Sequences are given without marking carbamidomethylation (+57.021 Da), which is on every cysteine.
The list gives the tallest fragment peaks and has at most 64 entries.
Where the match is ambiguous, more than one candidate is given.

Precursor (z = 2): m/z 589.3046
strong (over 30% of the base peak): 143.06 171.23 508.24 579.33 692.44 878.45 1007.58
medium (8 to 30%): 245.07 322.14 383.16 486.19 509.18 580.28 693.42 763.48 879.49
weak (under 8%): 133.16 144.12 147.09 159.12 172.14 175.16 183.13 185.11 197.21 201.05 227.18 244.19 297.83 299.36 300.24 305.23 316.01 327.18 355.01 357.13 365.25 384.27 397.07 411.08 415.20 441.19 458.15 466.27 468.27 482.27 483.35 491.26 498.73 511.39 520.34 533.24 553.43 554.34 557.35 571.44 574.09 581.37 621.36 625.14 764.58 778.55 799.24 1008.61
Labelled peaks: a2 (143.06) | imm W (159.12) | b2 (171.23) | y1 (175.16) | b3 (300.24) | y2-NH3 (305.23) | y2 (322.14) | b4 (415.20) | b5-H2O (468.27) | b5 (486.19) | y3-NH3 (491.26) | y3 (508.24) | y3+i (509.18) | y4 (579.33) | y5 (692.44) | y5+i (693.42) | y6 (763.48) | y6+i (764.58) | y7 (878.45) | y7+i (879.49) | y8 (1007.58) | y8+i (1008.61)
Proposed peptides: {"GLEDAIAWFR": 0.99}
Molecular formula: C55H80N14O15 | Monoisotopic mass: 1176.5928 Da | Intensity explained: 72% | Backbone bonds with an ion: 8 of 9 | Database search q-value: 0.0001 | Observed mass: 1176.595 Da | Residues the ladder does not order: G1-L2

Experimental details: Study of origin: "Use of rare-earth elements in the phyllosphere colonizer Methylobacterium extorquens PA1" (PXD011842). The material is from Methylorubrum extorquens PA1. Sample conditions: strain: PA1; material: bacterial cells. The proteins underwent trypsin digestion. The peptide ions were fragmented by HCD; the mass spectrometer was Orbitrap Fusion. MS2 resolution: low (0.5 m/z tolerance).